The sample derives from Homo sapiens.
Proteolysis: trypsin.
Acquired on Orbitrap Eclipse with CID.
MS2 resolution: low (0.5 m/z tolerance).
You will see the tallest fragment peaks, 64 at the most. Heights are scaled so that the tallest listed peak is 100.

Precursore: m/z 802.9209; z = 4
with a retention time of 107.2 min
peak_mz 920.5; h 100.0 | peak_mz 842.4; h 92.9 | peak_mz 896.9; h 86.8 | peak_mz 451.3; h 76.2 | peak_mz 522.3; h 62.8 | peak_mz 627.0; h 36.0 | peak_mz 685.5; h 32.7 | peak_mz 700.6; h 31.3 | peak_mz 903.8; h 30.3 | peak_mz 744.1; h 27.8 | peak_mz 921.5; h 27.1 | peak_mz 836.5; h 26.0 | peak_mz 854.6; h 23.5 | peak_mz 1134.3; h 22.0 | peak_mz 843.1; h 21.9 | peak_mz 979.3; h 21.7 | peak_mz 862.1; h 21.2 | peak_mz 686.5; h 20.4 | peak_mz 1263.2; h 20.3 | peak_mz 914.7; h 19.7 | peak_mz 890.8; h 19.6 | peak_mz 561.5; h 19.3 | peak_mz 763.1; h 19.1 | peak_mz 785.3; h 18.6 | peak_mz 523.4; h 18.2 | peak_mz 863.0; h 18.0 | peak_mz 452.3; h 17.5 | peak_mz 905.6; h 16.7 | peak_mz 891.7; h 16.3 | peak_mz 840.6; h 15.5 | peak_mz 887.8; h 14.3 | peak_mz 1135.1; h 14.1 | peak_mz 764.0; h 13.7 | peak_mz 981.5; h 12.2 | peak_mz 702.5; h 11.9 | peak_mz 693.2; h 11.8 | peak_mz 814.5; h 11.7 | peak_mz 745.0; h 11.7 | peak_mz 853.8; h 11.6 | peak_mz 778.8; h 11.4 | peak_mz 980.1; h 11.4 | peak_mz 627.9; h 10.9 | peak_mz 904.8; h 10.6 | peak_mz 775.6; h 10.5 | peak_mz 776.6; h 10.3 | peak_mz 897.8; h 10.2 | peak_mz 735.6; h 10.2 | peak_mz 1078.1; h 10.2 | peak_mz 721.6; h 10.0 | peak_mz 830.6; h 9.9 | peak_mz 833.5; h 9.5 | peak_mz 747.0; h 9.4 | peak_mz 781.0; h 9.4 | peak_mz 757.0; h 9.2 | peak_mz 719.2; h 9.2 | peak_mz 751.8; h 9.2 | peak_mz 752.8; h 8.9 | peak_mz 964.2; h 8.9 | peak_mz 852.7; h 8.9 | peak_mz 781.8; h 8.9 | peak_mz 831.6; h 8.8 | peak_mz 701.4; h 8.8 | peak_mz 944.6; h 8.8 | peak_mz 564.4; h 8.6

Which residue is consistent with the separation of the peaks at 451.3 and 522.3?
Measured gap 71.0 versus residue mass 71.0: a match to alanine (A).

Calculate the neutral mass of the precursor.
The expression (m/z − 1.00728) × 4 evaluates to 3207.654 Da.

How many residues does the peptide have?
Length: 23 residues.

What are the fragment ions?
451.3 y1 +K(+304.21); 522.3 y2 +A; 685.5 y3 +Y; 814.5 y4 +E; 702.5 y9²⁺; 833.5 y11²⁺ +YV; 862.1 y12²⁺ +G; 905.6 y13²⁺ +S; 979.3 y14²⁺ +F; 785.3 b4; 981.5 b6 +PV; 627.0 b9²⁺ +TGI; 744.1 b11²⁺ +FS; 903.8 b14²⁺ +GYV; 1134.3 b18²⁺; 700.6 a3 or b10²⁺; 523.4 y2+i

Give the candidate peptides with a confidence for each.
{"(+304.21)-FFEGPVTGIFSGYVNSM(+15.99)LQEYAK(+304.21)": "99%"}

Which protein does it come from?
Exportin-2 (CSE1L, P55060), residues 396 to 418.

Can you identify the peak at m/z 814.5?
m/z 814.5: y4, the last 4 residues (EYAK), charge 1+.

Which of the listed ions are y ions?
y1, y2, y3, y4, y9, y11, y12, y13 and y14.